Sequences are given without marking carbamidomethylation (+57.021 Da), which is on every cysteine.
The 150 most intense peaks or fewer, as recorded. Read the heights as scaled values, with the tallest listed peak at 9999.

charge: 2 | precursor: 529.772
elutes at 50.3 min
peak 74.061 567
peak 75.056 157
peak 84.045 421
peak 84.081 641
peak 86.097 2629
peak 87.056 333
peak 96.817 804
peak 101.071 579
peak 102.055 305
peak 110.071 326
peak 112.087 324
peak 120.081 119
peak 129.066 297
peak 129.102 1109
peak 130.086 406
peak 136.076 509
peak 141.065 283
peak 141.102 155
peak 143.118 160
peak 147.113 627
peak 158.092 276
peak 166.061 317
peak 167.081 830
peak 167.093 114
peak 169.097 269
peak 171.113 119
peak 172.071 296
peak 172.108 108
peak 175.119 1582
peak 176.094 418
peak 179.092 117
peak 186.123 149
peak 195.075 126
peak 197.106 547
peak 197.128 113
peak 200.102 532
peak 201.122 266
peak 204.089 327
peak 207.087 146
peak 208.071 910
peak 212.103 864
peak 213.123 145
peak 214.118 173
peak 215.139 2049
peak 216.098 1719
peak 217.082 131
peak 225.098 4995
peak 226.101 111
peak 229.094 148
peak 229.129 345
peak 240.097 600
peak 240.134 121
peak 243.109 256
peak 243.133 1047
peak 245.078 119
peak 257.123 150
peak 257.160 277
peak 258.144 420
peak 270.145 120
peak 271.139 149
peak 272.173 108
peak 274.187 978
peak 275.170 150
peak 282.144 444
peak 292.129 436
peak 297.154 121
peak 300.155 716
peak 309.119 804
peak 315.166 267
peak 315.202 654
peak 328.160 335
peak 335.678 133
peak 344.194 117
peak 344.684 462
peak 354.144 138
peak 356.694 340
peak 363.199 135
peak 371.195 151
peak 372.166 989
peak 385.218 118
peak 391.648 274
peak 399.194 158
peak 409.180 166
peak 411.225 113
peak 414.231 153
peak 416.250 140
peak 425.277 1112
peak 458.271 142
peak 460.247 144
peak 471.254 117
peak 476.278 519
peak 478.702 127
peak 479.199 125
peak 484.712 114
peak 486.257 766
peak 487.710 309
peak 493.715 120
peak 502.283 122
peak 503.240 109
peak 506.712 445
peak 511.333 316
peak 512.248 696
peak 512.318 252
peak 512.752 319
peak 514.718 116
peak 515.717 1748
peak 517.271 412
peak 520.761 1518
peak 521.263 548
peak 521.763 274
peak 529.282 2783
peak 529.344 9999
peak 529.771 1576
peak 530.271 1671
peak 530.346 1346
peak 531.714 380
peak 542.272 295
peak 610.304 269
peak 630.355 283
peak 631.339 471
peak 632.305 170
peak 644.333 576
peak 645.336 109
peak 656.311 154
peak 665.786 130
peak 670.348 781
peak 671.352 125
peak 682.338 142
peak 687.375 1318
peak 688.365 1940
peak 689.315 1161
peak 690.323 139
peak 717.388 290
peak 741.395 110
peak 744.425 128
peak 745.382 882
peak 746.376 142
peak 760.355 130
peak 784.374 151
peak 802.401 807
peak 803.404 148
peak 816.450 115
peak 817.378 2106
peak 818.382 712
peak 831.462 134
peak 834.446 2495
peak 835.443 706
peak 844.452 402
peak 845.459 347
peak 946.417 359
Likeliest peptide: SHFGINQQK
Posterior probability: 99%
Theoretical neutral mass: 1057.5305 Da; Matched intensity: 32%; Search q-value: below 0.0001; Neutral mass: 1057.529 Da; Residues the ladder does not order: none
Ions assigned:
147.113  y1
275.170  y2
517.271  y4
630.355  y5
687.375  y6
344.194  y6^2
834.446  y7
486.257  y8^2
225.098  b2
372.166  b3
542.272  b5
656.311  b6
784.374  b7
129.102  y1-18
130.086  y1-17
257.160  y2-18
258.144  y2-17
385.218  y3-18
670.348  y6-17
335.678  y6-17^2
207.087  b2-18
197.106  a2
520.761  p-18^2
529.771  p^2
84.045  imm(Q-17)
84.081  imm(K-17)
86.097  imm(L/I)
87.056  imm(N)
101.071  imm(Q)
110.071  imm(H)
120.081  imm(F)
226.101  b2+i
521.263  p-18^2+i
521.763  p-18^2+2i
530.271  p^2+i
671.352  y6-17+i
835.443  y7+i

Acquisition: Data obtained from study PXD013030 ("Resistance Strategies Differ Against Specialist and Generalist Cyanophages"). Sample details: organism: Synechococcus; treatment: cyanophage infection. Cleavage enzyme: trypsin. Peptides were fragmented with HCD and the spectra were recorded on Q Exactive.